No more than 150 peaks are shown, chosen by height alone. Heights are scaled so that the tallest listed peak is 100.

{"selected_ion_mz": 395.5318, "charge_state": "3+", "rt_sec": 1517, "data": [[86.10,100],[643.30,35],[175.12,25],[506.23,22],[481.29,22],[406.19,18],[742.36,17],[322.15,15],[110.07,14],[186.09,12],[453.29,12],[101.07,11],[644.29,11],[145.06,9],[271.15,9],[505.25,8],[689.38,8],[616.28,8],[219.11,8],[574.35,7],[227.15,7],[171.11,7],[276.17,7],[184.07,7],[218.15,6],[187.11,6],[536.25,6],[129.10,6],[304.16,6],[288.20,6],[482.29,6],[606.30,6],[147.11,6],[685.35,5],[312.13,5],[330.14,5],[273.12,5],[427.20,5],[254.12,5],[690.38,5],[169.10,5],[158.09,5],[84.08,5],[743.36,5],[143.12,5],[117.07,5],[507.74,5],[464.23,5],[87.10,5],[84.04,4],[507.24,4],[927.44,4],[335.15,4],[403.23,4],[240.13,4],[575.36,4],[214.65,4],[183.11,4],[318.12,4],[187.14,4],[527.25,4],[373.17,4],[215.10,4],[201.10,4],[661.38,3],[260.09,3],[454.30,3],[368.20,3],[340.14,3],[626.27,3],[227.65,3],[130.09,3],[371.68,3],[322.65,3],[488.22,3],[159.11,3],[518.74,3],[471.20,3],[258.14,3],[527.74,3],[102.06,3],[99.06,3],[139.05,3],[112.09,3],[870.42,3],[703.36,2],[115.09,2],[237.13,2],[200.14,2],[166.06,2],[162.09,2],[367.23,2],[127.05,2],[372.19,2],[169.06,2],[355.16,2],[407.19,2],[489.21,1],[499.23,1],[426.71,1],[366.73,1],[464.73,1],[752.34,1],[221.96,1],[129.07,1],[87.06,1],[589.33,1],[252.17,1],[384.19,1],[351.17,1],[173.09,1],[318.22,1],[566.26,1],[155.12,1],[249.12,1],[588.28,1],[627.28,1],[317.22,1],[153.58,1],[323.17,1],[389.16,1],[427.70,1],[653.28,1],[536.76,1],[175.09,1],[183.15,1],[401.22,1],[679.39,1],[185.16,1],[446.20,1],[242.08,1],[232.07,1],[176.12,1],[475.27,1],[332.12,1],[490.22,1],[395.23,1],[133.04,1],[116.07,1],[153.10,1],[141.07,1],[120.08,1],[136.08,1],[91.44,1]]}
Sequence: IGSGQVHW(+15.99)ER, 0.90
Intensity explained: 56% | Backbone bonds with an ion: 9 of 9 | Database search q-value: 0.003
Interpreted peaks:
175.12 y1 +R
304.16 y2 +E
506.23 y3 +W(+15.99)
643.30 y4 +H
322.15 y4^2+
742.36 y5 +V
371.68 y5^2+
870.42 y6 +Q
927.44 y7 +G
464.23 y7^2+
507.74 y8^2+ +S
536.25 y9^2+ +G
171.11 b2 +IG
258.14 b3 +S
158.09 y1-17
488.22 y3-18
489.21 y3-17
626.27 y4-17
426.71 y6-18^2+
427.20 y6-17^2+
499.23 y8-17^2+
527.25 y9-18^2+
527.74 y9-17^2+
153.10 b2-18
240.13 b3-18
143.12 a2
117.07 int GS-28
127.05 int GS-18
145.06 int GS
186.09 int GQ
237.13 int VH
273.12 int SGQ
330.14 int GSGQ
332.12 int W(+15.99)E
340.14 int HW(+15.99)
372.19 int SGQV
84.04 imm(E-18)
86.10 imm(L/I)
101.07 imm(Q)
102.06 imm(E)
110.07 imm(H)
112.09 imm(R-17)
87.10 imm(L/I) M+1
176.12 y1 M+1
322.65 y4^2+ M+1
427.70 y6-17^2+ M+1
464.73 y7^2+ M+1
490.22 y3-17 M+1
507.24 y3 M+1
536.76 y9^2+ M+1
627.28 y4-17 M+1
644.29 y4 M+1
743.36 y5 M+1

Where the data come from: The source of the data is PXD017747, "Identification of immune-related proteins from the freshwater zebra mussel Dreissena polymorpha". Sample species: Dreissena polymorpha. Proteolysis was carried out with trypsin. Analysis was carried out on Q Exactive HF.